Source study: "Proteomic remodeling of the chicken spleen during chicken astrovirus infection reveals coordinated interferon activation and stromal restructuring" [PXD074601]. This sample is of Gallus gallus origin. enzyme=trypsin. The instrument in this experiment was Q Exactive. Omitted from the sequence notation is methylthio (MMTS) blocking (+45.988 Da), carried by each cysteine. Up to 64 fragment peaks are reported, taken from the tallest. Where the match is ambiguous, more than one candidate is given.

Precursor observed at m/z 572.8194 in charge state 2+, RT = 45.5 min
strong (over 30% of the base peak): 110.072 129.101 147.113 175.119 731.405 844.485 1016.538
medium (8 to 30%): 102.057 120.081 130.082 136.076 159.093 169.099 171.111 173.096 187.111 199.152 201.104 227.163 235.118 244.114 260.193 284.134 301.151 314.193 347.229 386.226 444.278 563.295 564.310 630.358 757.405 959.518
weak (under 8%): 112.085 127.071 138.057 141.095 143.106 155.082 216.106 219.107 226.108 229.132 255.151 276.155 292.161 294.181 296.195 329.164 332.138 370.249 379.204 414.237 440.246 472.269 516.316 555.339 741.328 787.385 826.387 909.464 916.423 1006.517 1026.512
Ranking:
- KGDITNELVR - 99%
Modified residues: none
Error: -0.5 ppm
Explained intensity: 39%
Measured neutral mass: 1143.624 Da
Order taken from the database: E7-V9
Identified fragments: {"175.119": "y1", "516.316": "y4", "630.358": "y5", "731.405": "y6", "844.485": "y7", "959.518": "y8", "1016.538": "y9", "301.151": "b3", "414.237": "b4", "370.249": "y3-NH3", "169.099": "b2-NH3", "564.310": "precursor-NH3²⁺"}